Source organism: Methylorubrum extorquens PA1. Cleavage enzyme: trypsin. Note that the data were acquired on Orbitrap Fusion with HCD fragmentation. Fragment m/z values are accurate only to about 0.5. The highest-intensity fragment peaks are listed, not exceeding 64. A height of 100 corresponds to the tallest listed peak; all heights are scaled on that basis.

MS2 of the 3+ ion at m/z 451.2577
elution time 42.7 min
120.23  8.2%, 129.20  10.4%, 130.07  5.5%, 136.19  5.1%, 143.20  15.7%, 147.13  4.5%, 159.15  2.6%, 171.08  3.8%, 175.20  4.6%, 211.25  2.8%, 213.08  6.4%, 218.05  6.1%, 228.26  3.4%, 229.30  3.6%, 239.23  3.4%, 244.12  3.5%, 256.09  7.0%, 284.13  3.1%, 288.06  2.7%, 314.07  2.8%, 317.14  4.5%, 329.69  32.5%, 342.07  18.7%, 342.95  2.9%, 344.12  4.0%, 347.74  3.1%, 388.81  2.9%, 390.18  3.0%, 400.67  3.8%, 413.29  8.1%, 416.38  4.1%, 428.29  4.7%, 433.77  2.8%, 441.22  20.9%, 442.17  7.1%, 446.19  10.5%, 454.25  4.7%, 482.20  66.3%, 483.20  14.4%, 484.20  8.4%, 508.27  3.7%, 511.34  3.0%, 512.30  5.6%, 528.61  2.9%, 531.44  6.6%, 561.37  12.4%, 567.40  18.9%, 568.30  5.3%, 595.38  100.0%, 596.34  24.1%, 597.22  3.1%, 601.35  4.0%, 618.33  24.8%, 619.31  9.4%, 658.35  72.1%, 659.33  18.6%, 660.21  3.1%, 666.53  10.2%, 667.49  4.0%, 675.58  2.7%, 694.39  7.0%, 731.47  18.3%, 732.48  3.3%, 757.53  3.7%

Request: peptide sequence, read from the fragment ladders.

Precursor m/z = 451.2577, charge = 3+, neutral mass = 1350.751 Da.

With water plus a proton (19.018) as the starting point, the y ladder from the C-terminus reads:
y1 147.13: +128.11 = K/Q
y2 218.05: +70.92 = A
y3 317.14: +99.09 = V
y4 446.19: +129.05 = E
y5 561.37: +115.18 = D
y6 658.35: +96.98 = P
From the last y ion up to MH+: 693.41 = a gap, left open

b series, reading in from the N-terminus, initial value a proton (1.007):
b2 256.09: +255.08 = a gap, perhaps R + V
b4 482.20: +226.11 = a gap, perhaps E + P, or L/I + L/I
b5 595.38: +113.18 = L/I
b6 694.39: +99.01 = V

Combined: <gap 255.08><gap 226.11>LVPDEVA(K/Q). These steps give only the mass of each gap. Mass does not tell L from I, so L stands for either.

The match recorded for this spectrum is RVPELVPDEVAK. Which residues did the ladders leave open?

RV accounts for the 255.08 gap (calc. 255.170).
PE accounts for the 226.11 gap (calc. 226.095).
Calculated mass 1350.751 Da; observed 1350.751 Da.

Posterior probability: 99%
Peak annotations: 147.13 -> y1 +K, 218.05 -> y2 +A, 317.14 -> y3 +V, 446.19 -> y4 +E, 561.37 -> y5 +D, 658.35 -> y6 +P, 329.69 -> y6++, 256.09 -> b2 +RV, 482.20 -> b4 +PE, 595.38 -> b5 +L, 694.39 -> b6 +V, 347.74 -> b6++, 483.20 -> b4 13C, 596.34 -> b5 13C, 659.33 -> y6 13C